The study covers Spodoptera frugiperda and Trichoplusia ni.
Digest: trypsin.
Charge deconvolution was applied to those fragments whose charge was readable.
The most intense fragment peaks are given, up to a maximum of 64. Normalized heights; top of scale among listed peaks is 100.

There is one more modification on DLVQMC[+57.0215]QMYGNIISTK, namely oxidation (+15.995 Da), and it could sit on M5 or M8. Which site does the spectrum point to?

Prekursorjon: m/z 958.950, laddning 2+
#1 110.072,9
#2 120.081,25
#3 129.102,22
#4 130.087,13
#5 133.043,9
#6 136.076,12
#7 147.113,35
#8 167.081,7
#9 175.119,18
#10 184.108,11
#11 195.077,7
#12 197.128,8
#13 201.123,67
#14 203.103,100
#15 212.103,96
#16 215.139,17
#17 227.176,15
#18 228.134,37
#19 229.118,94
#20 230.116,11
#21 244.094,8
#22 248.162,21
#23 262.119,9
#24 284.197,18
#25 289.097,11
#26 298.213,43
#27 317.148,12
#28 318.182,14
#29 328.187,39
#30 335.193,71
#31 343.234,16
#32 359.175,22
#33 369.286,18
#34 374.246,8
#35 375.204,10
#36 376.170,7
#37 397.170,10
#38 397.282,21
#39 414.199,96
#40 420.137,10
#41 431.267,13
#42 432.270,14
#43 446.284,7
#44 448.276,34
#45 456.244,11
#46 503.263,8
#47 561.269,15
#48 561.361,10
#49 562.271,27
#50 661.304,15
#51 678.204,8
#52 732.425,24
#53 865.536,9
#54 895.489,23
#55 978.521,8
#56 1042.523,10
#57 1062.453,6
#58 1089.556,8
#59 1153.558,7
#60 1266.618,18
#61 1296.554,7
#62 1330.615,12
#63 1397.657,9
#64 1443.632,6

A modification at M8 accounts for y9 at 1042.523 and y11 at 1330.615, whereas one at M5 does not. DLVQMC[+57.0215]QM[+15.9949]YGNIISTK, with M8 as the site.

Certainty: 99%
Identified fragments: 147.113: y1, 248.162: y2, 335.193: y3, 448.276: y4, 561.361: y5, 732.425: y7, 895.489: y8, 1042.523: y9, 1330.615: y11, 229.118: b2, 328.187: b3, 456.244: b4, 129.102: y1-H2O, 130.087: y1-NH3, 978.521: y9-CH4SO, 1153.558: y10-NH3, 1266.618: y11-CH4SO, 1397.657: y12-CH4SO, 1443.632: y12-H2O, 201.123: a2, 359.175: int. VQM, 420.137: int. QMC[+57.0215], 133.043: immonium C(cam), 136.076: immonium Y